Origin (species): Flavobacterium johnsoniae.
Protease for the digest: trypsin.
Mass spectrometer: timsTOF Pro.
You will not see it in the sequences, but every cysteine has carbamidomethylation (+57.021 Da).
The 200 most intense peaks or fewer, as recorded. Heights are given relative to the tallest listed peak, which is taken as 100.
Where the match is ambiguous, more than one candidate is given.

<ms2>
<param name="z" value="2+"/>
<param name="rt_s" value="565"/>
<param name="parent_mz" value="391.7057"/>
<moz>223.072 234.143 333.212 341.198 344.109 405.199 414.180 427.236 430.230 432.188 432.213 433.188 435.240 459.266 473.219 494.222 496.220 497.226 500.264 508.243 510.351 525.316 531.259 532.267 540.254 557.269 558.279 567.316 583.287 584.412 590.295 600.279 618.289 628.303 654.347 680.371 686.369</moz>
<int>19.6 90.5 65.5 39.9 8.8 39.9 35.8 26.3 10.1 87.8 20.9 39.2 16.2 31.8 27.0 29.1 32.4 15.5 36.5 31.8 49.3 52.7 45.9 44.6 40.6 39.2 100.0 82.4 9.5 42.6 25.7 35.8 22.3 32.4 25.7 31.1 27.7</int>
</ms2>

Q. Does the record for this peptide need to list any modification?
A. Negative.

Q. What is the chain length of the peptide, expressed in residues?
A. 7 amino acid residues.

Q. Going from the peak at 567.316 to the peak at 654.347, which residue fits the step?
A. Observed 87.031, residue mass 87.032, matched to serine (S).

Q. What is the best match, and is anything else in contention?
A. QSSFVSK
Certainty: high, 95%
Close rivals: nothing close

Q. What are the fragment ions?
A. 234.143 (y2), 333.212 (y3), 432.188 (b4-H2O), 433.188 (b4-H2O isotope), 531.259 (b5-H2O), 567.316 (y5), 618.289 (b6-H2O), 654.347 (y6)

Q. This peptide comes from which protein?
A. Iron complex outermembrane recepter protein (SAMN05444388_10522, A0A1M5NIL7), residues 131 to 137.